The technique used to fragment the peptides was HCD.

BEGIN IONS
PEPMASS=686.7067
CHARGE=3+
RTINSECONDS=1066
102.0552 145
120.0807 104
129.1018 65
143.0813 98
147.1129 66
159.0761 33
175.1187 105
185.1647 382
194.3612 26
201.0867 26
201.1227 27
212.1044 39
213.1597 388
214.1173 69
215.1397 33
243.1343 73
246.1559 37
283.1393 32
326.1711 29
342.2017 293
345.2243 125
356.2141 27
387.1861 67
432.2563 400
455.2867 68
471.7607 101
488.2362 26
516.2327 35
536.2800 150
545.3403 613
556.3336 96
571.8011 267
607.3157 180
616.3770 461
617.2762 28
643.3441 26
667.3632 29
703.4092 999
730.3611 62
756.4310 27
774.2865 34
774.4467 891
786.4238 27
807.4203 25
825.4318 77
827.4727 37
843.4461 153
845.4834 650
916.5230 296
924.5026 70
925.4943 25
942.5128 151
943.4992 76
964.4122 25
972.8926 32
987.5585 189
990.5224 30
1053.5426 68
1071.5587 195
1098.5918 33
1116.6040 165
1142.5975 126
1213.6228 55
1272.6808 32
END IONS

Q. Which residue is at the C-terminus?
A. R, that is, arginine.

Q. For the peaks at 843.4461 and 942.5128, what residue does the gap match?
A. A gap of 99.0667 fits valine (V), residue mass 99.0684.

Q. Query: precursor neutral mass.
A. From (m/z − 1.00728) × 3 we get 2057.098 Da.

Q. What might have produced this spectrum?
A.
1. VLELTETGVEAAAASAISVAR: secure, 99%

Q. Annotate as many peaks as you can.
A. 703.4092 is y7, 774.4467 is y8, 845.4834 is y9, 545.3403 is y5, 616.3770 is y6, 432.2563 is y4, 213.1597 is b2, 185.1647 is a2, 916.5230 is y10, 342.2017 is b3, 1071.5587 is b10, 987.5585 is y11, 1116.6040 is y12, 843.4461 is b8, 942.5128 is b9, 102.0552 is E immonium, 1142.5975 is b11, 345.2243 is y3, 175.1187 is y1, 143.0813 is int. AA, 556.3336 is b5, 825.4318 is b8-H2O, 243.1343 is int. LE, 924.5026 is b9-H2O, 214.1173 is int. AAA, 1053.5426 is b10-H2O, 455.2867 is b4, 387.1861 is int. ETGV, 1213.6228 is b12, 246.1559 is y2, 827.4727 is y9-H2O, 159.0761 is int. TG, 215.1397 is int. LT, 1098.5918 is y12-H2O, 1272.6808 is y14, 667.3632 is b6-H2O, 201.1227 is int. IS, 786.4238 is b7, 756.4310 is y8-H2O, 201.0867 is int. EA